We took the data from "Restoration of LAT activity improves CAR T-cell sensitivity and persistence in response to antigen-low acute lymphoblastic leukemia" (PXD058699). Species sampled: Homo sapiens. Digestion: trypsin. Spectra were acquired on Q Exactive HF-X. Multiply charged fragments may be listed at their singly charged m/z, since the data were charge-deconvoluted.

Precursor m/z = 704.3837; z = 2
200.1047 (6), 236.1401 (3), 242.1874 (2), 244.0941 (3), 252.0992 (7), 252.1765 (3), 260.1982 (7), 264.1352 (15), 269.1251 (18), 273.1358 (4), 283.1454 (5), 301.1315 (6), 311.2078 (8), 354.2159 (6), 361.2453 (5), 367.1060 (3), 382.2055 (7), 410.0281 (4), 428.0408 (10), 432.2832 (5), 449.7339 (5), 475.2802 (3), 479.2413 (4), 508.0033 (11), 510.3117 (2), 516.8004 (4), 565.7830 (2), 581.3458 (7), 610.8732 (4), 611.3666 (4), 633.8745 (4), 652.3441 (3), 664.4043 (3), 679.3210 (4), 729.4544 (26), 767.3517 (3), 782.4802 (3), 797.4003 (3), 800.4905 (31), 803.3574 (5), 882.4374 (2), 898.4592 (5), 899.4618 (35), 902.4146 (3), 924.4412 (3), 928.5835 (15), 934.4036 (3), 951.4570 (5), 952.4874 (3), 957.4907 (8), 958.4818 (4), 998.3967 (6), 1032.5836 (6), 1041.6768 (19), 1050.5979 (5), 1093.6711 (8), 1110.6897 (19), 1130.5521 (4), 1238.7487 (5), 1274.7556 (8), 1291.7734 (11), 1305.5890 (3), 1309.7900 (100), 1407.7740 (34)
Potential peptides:
#1 AQS[Phospho]LKAPSIATIK (99%)
PTMs: phosphorylation on S3; Molecular formula: C59H107N16O21P; Backbone bonds with an ion: 8 of 12; Source protein: Rapamycin-insensitive companion of mTOR (RICTOR, Q6R327); Protein positions: 1300-1312; Protein's organism: Homo sapiens; Order not fixed by the main ion series: A1-Q2, P7-I9, I12-K13
Fragment annotation: 1407.7740: precursor, 800.4905: y8, 729.4544: y7, 1110.6897: y11-H3PO4, 1041.6768: y10, 269.1251: b3-H3PO4, 928.5835: y9, 260.1982: y2, 382.2055: b4-H3PO4, 581.3458: b6-H3PO4, 200.1047: b2, 361.2453: y3, 1238.7487: y12-H3PO4, 432.2832: y4, 1050.5979: b11-H3PO4, 1130.5521: b11-H2O, 679.3210: b6, 958.4818: b9-H2O, 367.1060: b3, 782.4802: y8-H2O, 475.2802: b10-H3PO4 2+, 510.3117: b5-H3PO4, 242.1874: y2-H2O, 565.7830: b11-H2O 2+